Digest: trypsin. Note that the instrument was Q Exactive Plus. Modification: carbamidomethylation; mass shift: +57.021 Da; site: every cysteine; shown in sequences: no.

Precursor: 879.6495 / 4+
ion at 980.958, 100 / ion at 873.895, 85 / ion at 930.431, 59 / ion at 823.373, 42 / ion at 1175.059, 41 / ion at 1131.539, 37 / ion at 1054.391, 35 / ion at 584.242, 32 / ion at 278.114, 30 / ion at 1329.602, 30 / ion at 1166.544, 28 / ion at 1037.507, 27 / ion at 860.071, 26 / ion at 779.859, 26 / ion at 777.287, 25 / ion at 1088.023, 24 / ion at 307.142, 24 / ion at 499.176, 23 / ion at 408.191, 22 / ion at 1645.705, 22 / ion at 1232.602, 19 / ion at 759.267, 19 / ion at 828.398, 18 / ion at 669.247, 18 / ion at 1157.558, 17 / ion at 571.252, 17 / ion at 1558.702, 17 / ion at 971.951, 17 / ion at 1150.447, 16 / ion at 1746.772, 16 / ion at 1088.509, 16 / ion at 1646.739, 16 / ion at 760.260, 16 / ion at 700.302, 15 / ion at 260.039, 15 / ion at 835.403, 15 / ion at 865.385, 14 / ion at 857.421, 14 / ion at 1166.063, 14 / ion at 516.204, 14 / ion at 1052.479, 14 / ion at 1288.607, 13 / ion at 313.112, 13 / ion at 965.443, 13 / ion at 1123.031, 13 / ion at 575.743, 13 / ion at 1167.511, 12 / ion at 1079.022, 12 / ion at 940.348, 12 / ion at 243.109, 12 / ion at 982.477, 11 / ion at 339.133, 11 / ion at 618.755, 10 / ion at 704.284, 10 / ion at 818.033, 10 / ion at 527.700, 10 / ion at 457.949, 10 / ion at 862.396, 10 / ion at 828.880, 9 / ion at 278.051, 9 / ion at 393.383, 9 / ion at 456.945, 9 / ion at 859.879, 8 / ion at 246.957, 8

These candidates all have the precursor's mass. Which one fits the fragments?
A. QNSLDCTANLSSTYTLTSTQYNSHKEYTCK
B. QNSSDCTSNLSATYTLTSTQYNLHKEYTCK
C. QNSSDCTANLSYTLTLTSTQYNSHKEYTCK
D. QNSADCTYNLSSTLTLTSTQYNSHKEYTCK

Option D: QNSADCTYNLSSTLTLTSTQYNSHKEYTCK.

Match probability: 99%
Assigned peaks: b2 at 243.109, internal YN at 278.114, y2 at 307.142, b3-NH3 at 313.112, y3 at 408.191, b5-NH3 at 499.176, b5 at 516.204, y4 at 571.252, y5 at 700.302, b7-H2O at 759.267, b7-NH3 at 760.260, b7 at 777.287, y12²⁺ at 779.859, y13²⁺ at 823.373, y6 at 828.398, y14-NH3²⁺ at 865.385, y14²⁺ at 873.895, y15²⁺ at 930.431, b8 at 940.348, y7 at 965.443, y16-H2O²⁺ at 971.951, y16²⁺ at 980.958, y17²⁺ at 1037.507, y8 at 1052.479, b9 at 1054.391, y18-H2O²⁺ at 1079.022, y18²⁺ at 1088.023, y19-NH3²⁺ at 1123.031, y19²⁺ at 1131.539, b10-NH3 at 1150.447, y20-H2O²⁺ at 1166.063, y9 at 1166.544, y20²⁺ at 1175.059, y22²⁺ at 1288.607, y10 at 1329.602, y12 at 1558.702, y13 at 1645.705, y14 at 1746.772